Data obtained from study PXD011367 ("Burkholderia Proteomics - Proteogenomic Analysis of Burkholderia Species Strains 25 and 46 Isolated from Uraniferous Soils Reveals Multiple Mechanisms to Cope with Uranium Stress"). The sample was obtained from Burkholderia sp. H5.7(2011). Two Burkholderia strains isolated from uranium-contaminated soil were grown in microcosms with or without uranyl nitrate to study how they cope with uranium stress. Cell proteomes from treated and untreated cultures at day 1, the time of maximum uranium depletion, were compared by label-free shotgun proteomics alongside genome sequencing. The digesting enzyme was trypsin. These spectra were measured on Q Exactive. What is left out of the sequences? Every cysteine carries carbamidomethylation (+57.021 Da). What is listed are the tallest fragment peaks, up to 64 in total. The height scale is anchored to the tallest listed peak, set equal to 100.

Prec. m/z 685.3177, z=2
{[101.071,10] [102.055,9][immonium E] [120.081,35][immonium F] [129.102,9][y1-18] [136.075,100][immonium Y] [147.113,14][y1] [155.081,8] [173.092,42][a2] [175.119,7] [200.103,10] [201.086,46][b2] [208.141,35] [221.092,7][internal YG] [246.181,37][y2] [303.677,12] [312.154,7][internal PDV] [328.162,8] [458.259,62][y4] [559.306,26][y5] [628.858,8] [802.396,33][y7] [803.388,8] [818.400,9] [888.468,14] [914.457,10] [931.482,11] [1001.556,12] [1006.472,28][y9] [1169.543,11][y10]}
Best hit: AEYGFNETPDVK, almost certain, 99%
Modified residues: none
Molecular formula: C61H88N14O22
Mass error: +0.8 ppm
Matched intensity: 74%
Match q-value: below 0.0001